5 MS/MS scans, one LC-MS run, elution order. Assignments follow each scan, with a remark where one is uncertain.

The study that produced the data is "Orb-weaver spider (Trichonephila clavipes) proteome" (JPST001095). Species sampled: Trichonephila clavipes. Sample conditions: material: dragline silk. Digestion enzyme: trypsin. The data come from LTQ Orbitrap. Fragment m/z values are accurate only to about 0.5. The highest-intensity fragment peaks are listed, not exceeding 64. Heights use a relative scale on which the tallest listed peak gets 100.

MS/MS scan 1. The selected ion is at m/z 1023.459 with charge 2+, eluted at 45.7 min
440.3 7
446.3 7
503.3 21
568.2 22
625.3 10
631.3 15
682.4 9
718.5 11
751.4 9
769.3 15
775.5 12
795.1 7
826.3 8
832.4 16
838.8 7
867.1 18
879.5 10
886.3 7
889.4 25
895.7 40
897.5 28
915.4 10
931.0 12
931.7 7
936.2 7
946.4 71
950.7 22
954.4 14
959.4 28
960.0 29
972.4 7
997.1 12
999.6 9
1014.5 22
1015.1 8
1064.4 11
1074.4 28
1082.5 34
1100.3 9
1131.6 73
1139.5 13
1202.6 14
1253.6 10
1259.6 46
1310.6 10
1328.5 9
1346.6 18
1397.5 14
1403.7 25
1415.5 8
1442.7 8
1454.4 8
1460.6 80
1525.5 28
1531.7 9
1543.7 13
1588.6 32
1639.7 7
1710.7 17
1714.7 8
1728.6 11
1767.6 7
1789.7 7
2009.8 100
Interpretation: no peptide assigned

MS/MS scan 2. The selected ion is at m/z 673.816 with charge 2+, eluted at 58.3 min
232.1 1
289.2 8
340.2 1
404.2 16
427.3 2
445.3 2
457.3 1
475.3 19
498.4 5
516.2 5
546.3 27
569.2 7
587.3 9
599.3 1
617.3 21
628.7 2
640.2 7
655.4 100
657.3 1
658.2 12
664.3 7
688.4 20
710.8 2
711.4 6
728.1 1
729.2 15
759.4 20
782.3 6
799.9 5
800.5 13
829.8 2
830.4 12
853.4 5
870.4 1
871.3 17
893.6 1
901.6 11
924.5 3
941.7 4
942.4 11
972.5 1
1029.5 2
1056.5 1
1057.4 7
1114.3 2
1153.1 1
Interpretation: unknown

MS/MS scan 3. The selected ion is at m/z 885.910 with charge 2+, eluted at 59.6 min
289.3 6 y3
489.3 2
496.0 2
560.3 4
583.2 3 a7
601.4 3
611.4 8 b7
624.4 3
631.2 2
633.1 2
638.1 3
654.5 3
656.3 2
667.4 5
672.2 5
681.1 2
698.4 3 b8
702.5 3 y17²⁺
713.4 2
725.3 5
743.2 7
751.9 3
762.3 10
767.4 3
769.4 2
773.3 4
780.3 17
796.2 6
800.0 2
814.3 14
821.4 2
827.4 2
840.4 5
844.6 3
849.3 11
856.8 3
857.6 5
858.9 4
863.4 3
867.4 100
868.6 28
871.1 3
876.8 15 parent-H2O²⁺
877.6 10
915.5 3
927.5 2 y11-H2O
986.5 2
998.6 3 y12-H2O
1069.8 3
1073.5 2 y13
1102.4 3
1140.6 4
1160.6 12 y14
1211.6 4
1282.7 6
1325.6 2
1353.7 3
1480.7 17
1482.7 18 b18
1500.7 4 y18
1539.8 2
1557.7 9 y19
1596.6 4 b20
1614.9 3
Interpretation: GRGPGGESGAADAAAAADGGR
Match confidence: strong, 90%

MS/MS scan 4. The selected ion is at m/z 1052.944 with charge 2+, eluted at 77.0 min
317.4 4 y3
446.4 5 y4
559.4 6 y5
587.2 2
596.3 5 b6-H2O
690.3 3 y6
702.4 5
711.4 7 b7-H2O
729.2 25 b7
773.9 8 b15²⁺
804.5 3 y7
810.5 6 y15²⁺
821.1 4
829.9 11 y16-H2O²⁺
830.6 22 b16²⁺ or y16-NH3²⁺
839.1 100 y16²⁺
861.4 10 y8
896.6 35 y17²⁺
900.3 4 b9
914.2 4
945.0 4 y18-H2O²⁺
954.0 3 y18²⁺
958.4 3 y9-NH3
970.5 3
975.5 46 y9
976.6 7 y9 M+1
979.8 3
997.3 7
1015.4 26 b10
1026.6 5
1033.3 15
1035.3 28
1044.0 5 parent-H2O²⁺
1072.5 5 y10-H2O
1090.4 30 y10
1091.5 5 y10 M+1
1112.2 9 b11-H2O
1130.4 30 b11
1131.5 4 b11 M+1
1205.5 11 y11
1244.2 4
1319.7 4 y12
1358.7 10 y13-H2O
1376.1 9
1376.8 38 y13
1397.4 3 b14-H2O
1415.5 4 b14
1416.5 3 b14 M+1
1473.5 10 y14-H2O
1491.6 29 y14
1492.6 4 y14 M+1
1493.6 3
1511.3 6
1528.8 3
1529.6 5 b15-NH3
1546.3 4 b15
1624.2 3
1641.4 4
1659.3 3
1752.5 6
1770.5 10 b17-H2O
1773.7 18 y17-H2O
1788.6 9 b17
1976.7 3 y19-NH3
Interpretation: [Gln->pyro-Glu]-QSDDGKDGNDDNGNMLEGLK
Match confidence: very strong, 99%

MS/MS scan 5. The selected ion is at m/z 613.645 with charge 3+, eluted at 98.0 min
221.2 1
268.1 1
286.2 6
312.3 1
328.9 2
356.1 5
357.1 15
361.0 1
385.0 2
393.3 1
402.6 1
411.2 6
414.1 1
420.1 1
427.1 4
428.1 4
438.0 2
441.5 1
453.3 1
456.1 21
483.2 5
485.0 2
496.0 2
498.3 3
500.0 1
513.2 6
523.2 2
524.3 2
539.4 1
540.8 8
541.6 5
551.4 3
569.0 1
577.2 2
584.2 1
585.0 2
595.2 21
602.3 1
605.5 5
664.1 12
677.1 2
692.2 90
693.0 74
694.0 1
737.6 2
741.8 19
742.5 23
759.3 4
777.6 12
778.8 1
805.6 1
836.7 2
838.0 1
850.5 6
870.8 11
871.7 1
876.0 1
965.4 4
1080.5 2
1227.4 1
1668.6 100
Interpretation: unidentified